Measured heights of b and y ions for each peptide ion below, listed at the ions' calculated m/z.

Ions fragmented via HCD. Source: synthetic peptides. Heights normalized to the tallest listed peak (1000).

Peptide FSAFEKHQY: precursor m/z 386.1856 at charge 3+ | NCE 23
(182.081, 30) y1; (235.108, 51) b2; (306.145, 17) b3; (310.140, 31) y2; (352.672, 8) y5 2+; (424.208, 27) b7 2+; (426.206, 173) y6 2+; (447.199, 32) y3;
(453.213, 39) b4; (461.725, 332) y7 2+; (488.238, 18) b8 2+; (505.241, 1000) y8 2+; (575.294, 39) y4; (582.256, 3) b5; (704.336, 61) y5; (847.410, 5) b7;
(851.405, 56) y6

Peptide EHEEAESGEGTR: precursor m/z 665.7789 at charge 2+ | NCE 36
(175.119, 79) y1; (267.109, 691) b2; (333.188, 188) y3; (396.151, 293) b3; (601.258, 281) y11 2+; (606.284, 304) y6; (735.327, 271) y7; (806.364, 490) y8;
(935.406, 604) y9; (1064.449, 1000) y10

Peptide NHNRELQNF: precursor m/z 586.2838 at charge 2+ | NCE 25
(166.086, 72) y1; (252.109, 399) b2; (280.129, 327) y2; (326.152, 18) b5 2+; (366.152, 38) b3; (382.694, 68) b6 2+; (408.188, 118) y3; (446.723, 645) b7 2+;
(460.733, 11) y7 2+; (503.744, 1000) b8 2+; (521.272, 34) y4; (522.253, 60) b4; (529.262, 247) y8 2+; (650.314, 14) y5; (651.296, 96) b5; (764.380, 294) b6;
(806.416, 86) y6; (892.438, 488) b7; (920.458, 470) y7; (1006.481, 46) b8

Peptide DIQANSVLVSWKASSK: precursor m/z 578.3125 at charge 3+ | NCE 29
(147.113, 95) y1; (229.118, 400) b2; (234.145, 41) y2; (321.177, 52) y3; (357.177, 204) b3; (392.214, 102) y4; (397.214, 106) y7 2+; (428.214, 57) b4;
(446.748, 92) y8 2+; (503.290, 242) y9 2+; (520.309, 95) y5; (552.824, 121) y10 2+; (596.340, 237) y11 2+; (629.289, 16) b6; (653.362, 411) y12 2+; (688.880, 987) y13 2+;
(706.388, 116) y6; (752.910, 1000) y14 2+; (793.420, 484) y7; (793.912, 18) b15 2+; (841.441, 12) b8; (892.489, 329) y8; (1005.573, 420) y9; (1104.641, 76) y10;
(1191.673, 60) y11; (1305.716, 51) y12

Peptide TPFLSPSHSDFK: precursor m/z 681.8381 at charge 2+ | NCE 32
(147.113, 134) y1; (199.108, 415) b2; (294.181, 539) y2; (346.176, 725) b3; (360.669, 3) y6 2+; (409.196, 132) y7 2+; (434.222, 9) b8 2+; (452.712, 103) y8 2+;
(459.260, 226) b4; (477.738, 6) b9 2+; (496.240, 177) y4; (509.254, 30) y9 2+; (535.251, 71) b10 2+; (546.292, 127) b5; (582.788, 113) y10 2+; (608.785, 11) b11 2+;
(631.314, 376) y11 2+; (633.299, 175) y5; (720.331, 124) y6; (817.384, 977) y7; (867.436, 14) b8; (904.416, 1000) y8; (954.468, 10) b9; (1017.500, 500) y9;
(1069.495, 118) b10; (1164.568, 371) y10; (1216.563, 16) b11; (1261.621, 30) y11

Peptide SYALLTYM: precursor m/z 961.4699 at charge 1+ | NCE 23
(251.103, 33) b2; (313.122, 183) y2; (322.140, 402) b3; (414.169, 130) y3; (435.224, 1000) b4; (527.253, 290) y4; (548.308, 962) b5; (640.337, 184) y5;
(649.356, 967) b6; (711.375, 99) y6; (812.419, 330) b7

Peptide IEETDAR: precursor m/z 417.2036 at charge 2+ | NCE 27
(175.119, 219) y1; (243.134, 411) b2; (246.156, 569) y2; (462.231, 105) y4; (591.273, 1000) y5; (720.316, 948) y6

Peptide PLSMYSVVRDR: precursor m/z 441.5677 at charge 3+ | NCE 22
(175.119, 25) y1; (211.144, 98) b2; (298.176, 17) b3; (366.212, 3) y6 2+; (429.217, 3) b4; (447.743, 34) y7 2+; (513.263, 53) y8 2+; (545.315, 3) y4;
(556.779, 1000) y9 2+; (574.792, 12) b10 2+; (613.322, 370) y10 2+; (877.449, 2) b8

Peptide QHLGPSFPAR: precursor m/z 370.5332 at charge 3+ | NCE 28
(172.108, 268) y3 2+; (175.119, 215) y1; (245.642, 20) y4 2+; (246.156, 131) y2; (266.125, 81) b2; (267.145, 11) b5 2+; (310.661, 11) b6 2+; (337.685, 13) y6 2+;
(343.209, 1000) y3; (379.209, 83) b3; (436.230, 95) b4; (490.277, 108) y4; (533.283, 3) b5; (577.309, 82) y5; (620.315, 112) b6; (674.362, 10) y6;
(731.383, 16) y7; (767.383, 17) b7

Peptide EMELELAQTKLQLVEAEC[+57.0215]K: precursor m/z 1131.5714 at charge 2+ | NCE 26
(261.090, 89) b2; (307.143, 1000) y2; (390.133, 239) b3; (436.186, 356) y3; (503.217, 200) b4; (507.223, 737) y4; (632.260, 484) b5; (636.266, 889) y5;
(735.334, 363) y6; (745.344, 312) b6; (815.945, 214) y14 2+; (816.381, 341) b7; (848.418, 322) y7; (880.467, 85) y15 2+; (937.009, 200) y16 2+; (944.439, 277) b8;
(976.477, 238) y8; (978.503, 85) b17 2+; (1001.530, 91) y17 2+; (1045.487, 225) b9; (1089.561, 446) y9; (1217.656, 305) y10; (1286.666, 217) b11; (1318.703, 457) y11;
(1414.725, 96) b12; (1446.762, 258) y12; (1517.799, 376) y13; (1626.877, 101) b14

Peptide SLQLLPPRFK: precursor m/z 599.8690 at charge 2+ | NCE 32
(147.113, 12) y1; (201.123, 89) b2; (294.181, 6) y2; (322.698, 42) y5 2+; (329.182, 337) b3; (379.240, 8) y6 2+; (442.266, 208) b4; (450.282, 23) y3;
(499.811, 19) y8 2+; (547.335, 39) y4; (555.350, 26) b5; (556.353, 8) y9 2+; (644.388, 1000) y5; (757.472, 252) y6; (870.556, 196) y7; (905.557, 2) b8;
(998.615, 64) y8

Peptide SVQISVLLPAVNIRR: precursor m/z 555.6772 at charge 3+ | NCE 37
(175.119, 217) y1; (187.108, 456) b2; (315.166, 310) b3; (331.220, 14) y2; (413.256, 632) y7 2+; (428.250, 38) b4; (469.798, 304) y8 2+; (526.340, 457) y9 2+;
(558.347, 33) y4; (575.875, 221) y10 2+; (619.391, 1000) y11 2+; (657.415, 31) y5; (675.933, 497) y12 2+; (728.453, 41) y6; (739.962, 297) y13 2+; (825.505, 587) y7;
(938.589, 95) y8; (1051.673, 59) y9; (1237.774, 33) y11

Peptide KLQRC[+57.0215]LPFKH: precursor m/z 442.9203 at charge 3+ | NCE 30
(156.077, 1000) y1; (242.186, 12) b2; (263.677, 6) b4 2+; (264.650, 30) y4 2+; (284.172, 37) y2; (343.692, 15) b5 2+; (400.234, 87) b6 2+; (431.240, 87) y3;
(448.760, 58) b7 2+; (479.258, 9) y7 2+; (522.295, 105) b8 2+; (526.346, 7) b4; (528.293, 137) y4; (543.287, 151) y8 2+; (586.342, 294) b9 2+; (599.829, 292) y9 2+;
(641.377, 10) y5; (686.377, 7) b5; (799.461, 69) b6; (896.513, 5) b7; (1043.582, 173) b8

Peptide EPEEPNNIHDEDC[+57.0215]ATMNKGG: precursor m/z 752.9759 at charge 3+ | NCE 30
(133.061, 23) y2; (227.103, 72) b2; (261.156, 221) y3; (356.145, 65) b3; (375.199, 173) y4; (485.188, 22) b4; (506.239, 133) y5; (607.287, 168) y6;
(667.759, 143) y12 2+; (678.324, 86) y7; (710.287, 27) b12 2+; (724.301, 40) y13 2+; (781.322, 96) y14 2+; (838.344, 172) y15 2+; (838.355, 172) y8; (886.870, 1000) y16 2+;
(951.391, 24) y17 2+; (953.382, 56) y9; (998.886, 65) b17 2+; (1015.913, 54) y18 2+; (1082.424, 34) y10; (1197.451, 87) y11; (1334.510, 138) y12